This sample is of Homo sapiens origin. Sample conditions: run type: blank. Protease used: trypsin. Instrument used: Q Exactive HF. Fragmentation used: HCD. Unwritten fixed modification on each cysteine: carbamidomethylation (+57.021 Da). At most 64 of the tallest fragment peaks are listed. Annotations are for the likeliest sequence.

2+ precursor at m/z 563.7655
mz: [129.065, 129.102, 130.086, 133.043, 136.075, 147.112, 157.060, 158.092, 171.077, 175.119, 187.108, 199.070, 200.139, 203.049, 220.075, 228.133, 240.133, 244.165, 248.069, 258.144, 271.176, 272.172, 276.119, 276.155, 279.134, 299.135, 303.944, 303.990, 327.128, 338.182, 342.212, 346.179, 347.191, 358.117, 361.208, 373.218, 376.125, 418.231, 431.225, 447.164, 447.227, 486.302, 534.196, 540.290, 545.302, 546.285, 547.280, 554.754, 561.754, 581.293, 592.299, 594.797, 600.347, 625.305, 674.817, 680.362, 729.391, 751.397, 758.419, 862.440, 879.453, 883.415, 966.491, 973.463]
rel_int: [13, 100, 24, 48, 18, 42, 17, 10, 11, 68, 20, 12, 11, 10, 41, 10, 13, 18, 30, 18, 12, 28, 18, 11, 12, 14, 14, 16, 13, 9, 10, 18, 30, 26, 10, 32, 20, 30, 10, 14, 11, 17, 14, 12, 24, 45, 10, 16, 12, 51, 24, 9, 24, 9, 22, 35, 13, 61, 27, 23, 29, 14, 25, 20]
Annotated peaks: 147.112 y1 +K, 276.155 y2 +E, 347.191 y3 +A, 418.231 y4 +A, 581.293 y5 +Y, 680.362 y6 +V, 751.397 y7 +A, 879.453 y8 +Q, 966.491 y9 +S, 248.069 b2 +CS, 376.125 b3 +Q, 447.164 b4 +A, 129.102 y1-H2O, 130.086 y1-NH3, 258.144 y2-H2O, 862.440 y8-NH3, 431.225 y8-H2O++, 358.117 b3-H2O, 133.043 a1, 220.075 a2, 554.754 precursor-H2O++, 136.075 Y immonium
Peptide matches:
1. CSQAVYAAEK: 99%
Elemental formula: C47H75N13O17S
Calculated monoisotopic mass: 1125.5125 Da
Precursor mass error: +3.5 ppm
Cleavages seen: 9 of 9
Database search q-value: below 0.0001
Taxon: Homo sapiens
Observed mass: 1125.516 Da
Order not shown by the fragments: none